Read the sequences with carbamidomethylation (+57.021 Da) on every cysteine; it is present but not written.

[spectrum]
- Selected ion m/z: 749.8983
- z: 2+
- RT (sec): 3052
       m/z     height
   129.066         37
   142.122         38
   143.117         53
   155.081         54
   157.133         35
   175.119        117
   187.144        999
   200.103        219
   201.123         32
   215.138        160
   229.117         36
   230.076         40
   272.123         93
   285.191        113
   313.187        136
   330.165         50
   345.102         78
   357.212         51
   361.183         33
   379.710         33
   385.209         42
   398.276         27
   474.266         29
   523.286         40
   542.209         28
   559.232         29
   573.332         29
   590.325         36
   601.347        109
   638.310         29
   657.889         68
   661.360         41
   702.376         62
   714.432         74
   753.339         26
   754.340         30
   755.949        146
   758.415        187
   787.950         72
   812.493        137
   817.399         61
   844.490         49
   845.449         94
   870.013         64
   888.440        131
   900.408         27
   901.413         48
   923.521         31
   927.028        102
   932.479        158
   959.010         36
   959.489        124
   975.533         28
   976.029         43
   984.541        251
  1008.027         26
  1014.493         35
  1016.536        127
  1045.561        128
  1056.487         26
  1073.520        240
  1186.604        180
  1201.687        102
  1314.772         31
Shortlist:
* GAAIINAADEVLADR 99%
Theoretical neutral mass: 1497.7787 Da
Precursor mass error: +2.2 ppm
Bond coverage: 11 of 14
Order taken from the database: G1-A2, N6-A7, A13-D14
Fragment ions:
ion	m/z
b(2)	129.066
y(1)	175.119
b(3)	200.103
a(4)	285.191
b(4)	313.187
y(3)	361.183
y(4)	474.266
b(6)-NH3	523.286
y(5)	573.332
y(6)	702.376
y(7)	817.399
y(8)	888.440
y(10)-NH3	1056.487
y(10)	1073.520
y(11)	1186.604

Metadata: The proteins underwent trypsin digestion. Precursors were fragmented using HCD; instrument: Q Exactive.